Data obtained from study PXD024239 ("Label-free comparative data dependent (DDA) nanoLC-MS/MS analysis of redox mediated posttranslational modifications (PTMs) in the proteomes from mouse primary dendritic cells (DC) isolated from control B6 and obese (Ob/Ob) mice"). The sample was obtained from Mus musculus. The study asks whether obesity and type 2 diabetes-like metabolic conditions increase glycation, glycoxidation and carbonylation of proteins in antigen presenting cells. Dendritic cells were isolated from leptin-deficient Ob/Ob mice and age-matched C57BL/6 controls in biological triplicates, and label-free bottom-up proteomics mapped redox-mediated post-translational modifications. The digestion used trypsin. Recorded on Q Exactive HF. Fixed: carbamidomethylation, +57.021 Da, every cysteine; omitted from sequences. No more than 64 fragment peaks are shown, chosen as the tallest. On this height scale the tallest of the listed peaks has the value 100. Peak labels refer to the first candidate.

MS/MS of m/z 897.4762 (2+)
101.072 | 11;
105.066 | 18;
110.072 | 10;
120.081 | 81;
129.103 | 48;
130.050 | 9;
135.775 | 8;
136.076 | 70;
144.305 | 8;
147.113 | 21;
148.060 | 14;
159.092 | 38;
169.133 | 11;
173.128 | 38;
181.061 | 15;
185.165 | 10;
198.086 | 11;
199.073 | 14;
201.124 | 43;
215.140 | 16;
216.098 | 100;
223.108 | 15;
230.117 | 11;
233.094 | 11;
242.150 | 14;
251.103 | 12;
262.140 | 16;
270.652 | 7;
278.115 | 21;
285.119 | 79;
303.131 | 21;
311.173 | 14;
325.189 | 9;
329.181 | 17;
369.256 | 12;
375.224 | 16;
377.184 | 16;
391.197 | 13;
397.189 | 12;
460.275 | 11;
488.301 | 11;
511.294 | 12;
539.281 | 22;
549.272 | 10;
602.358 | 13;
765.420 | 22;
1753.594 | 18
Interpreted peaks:
147.113 → y1+
262.140 → y2+
375.224 → y3+
488.301 → y4+
602.358 → y5+
765.420 → y6+
216.098 → b2+
303.131 → b3+
129.103 → y1-H2O+
198.086 → b2-H2O+
199.073 → b2-NH3+
285.119 → b3-H2O+
173.128 → int SL-CO
201.124 → int SL
242.150 → int IQ
278.115 → int YN
311.173 → int QSL-H2O
329.181 → int QSL
377.184 → int VYN
391.197 → int YNI
101.072 → imm Q
136.076 → imm Y
159.092 → imm W
Candidate: SQSLSIQWVYNILDK (0.99)
Modifications: none | Theoretical neutral mass: 1792.9359 Da | Precursor mass error: +1.1 ppm | Taxon: Mus musculus | Precursor neutral mass: 1792.938 Da | Order taken from the database: S1-Q2, L4-V9